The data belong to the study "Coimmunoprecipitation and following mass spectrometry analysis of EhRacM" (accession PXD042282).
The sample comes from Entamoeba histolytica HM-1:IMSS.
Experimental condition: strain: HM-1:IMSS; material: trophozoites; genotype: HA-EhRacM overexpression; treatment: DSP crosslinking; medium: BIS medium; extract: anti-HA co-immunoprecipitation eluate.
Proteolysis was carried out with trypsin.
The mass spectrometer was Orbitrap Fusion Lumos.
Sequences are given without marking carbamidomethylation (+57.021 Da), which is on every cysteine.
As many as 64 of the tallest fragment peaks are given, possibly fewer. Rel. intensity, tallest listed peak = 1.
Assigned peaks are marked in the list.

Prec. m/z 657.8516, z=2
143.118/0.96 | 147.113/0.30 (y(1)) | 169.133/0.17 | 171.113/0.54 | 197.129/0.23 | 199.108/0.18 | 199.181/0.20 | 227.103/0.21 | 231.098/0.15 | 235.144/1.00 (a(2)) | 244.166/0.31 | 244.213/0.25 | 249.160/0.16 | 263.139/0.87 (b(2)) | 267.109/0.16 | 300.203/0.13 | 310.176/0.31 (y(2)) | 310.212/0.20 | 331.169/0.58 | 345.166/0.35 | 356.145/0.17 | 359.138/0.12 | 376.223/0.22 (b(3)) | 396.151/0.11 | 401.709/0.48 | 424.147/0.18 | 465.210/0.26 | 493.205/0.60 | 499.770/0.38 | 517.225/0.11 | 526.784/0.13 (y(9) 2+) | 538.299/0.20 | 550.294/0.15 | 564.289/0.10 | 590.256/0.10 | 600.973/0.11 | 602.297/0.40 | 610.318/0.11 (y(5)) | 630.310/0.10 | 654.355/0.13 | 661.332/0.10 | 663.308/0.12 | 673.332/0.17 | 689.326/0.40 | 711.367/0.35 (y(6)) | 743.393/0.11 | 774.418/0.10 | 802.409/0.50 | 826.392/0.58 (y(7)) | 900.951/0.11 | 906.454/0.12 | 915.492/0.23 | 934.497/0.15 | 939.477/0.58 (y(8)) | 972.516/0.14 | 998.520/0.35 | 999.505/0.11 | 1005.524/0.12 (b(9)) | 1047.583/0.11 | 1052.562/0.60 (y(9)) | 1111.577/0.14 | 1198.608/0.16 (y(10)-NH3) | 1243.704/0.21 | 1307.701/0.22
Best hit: VYLLDTGKDYK
Chance of being right: 0.99
Modified residues: none
Formula: C61H95N13O19
Mass error: +1.5 ppm
Share of listed intensity explained: 31%
Backbone bonds with an ion: 7 of 10
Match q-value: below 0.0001
Protein match: Protein transport protein Sec24, putative (EHI_048310, A0A8U0WPL7)
Residues: 761-771
Neutral mass: 1313.689 Da